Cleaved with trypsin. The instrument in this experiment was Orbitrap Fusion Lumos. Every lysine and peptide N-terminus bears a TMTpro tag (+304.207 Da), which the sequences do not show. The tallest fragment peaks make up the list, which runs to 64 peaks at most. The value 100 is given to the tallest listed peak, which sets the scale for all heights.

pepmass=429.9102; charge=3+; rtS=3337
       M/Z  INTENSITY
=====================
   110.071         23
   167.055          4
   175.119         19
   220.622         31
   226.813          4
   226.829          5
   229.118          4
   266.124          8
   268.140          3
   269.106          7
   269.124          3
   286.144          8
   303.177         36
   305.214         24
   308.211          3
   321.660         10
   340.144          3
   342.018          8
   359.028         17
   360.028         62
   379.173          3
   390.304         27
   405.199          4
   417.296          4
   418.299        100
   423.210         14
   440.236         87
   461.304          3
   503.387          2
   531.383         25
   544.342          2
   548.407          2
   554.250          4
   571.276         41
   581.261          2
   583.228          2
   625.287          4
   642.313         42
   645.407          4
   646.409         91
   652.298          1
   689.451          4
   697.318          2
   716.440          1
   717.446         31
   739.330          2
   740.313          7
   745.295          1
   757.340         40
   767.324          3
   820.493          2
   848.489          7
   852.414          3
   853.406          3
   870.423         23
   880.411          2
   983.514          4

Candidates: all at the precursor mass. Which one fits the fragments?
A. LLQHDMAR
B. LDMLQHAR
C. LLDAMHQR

Best fit: C
Ion matches (b and y): 6 for A, 3 for B and 16 for C.

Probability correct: 99%
Identified fragments: 110.07 -> H immonium; 175.12 -> y1; 220.62 -> y3++; 229.12 -> internal LD; 266.12 -> internal HQ; 269.11 -> internal MH; 286.14 -> y4++; 303.18 -> y2; 305.21 -> whole tag; 321.66 -> y5++; 340.14 -> internal AMH; 379.17 -> y6++; 390.30 -> a1; 418.30 -> b1; 423.21 -> y3-NH3; 440.24 -> y3; 503.39 -> a2; 531.38 -> b2; 554.25 -> y4-NH3; 571.28 -> y4; 625.29 -> y5-NH3; 642.31 -> y5; 646.41 -> b3; 689.45 -> a4; 717.45 -> b4; 739.33 -> y6-H2O; 740.31 -> y6-NH3; 757.34 -> y6; 820.49 -> a5; 848.49 -> b5; 852.41 -> y7-H2O; 853.41 -> y7-NH3; 870.42 -> y7